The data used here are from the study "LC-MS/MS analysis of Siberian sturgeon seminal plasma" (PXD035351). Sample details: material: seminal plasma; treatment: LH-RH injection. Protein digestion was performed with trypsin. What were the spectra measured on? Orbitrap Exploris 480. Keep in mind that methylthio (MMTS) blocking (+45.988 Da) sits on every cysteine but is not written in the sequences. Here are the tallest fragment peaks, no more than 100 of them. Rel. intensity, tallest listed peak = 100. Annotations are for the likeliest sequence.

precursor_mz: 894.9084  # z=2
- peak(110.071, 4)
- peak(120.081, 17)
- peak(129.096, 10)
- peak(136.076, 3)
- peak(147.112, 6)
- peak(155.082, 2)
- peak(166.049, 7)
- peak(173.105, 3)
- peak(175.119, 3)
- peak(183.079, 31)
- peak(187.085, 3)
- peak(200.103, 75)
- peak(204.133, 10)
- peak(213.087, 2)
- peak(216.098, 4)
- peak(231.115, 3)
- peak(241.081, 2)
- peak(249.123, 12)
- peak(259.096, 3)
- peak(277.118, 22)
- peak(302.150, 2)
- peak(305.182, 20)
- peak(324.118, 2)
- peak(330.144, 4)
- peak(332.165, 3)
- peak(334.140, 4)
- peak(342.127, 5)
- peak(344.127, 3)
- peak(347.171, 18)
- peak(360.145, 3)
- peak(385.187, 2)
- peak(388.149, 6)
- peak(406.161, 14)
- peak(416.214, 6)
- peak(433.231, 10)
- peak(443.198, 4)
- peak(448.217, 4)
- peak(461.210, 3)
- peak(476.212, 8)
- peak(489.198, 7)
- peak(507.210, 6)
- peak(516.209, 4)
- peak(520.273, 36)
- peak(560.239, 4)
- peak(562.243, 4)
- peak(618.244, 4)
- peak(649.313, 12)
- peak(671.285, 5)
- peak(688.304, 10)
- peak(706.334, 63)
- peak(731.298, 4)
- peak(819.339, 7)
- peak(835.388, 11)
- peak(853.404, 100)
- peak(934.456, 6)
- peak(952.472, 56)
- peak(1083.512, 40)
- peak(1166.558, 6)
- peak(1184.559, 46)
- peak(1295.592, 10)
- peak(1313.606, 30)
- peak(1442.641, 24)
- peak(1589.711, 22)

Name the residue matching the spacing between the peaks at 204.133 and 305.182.
The peaks are 101.049 apart, matching threonine (T) with residue mass 101.048.

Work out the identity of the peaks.
imm F 120.081, y1 147.112, b2-NH3 183.079, b2 200.103, y2 204.133, internal SQ 216.098, internal MV 231.115, internal FE-CO 249.123, internal FE 277.118, y3 305.182, b3-NH3 330.144, internal TMV 332.165, internal FGE 334.140, b3 347.171, internal FEE-H2O 388.149, internal FEE 406.161, y4-NH3 416.214, a4 448.217, b4 476.212, internal FEET 507.210, y5 520.273, y6 649.313, y7 706.334, b7-H2O 819.339, y8-H2O 835.388, y8 853.404, y9-H2O 934.456, y9 952.472, y10 1083.512, y11-H2O 1166.558, y11 1184.559, y12-H2O 1295.592, y12 1313.606, y13 1442.641, y14 1589.711

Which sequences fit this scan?
AQFEETMVFGESQTGK
Match confidence: 99%
Could also be: none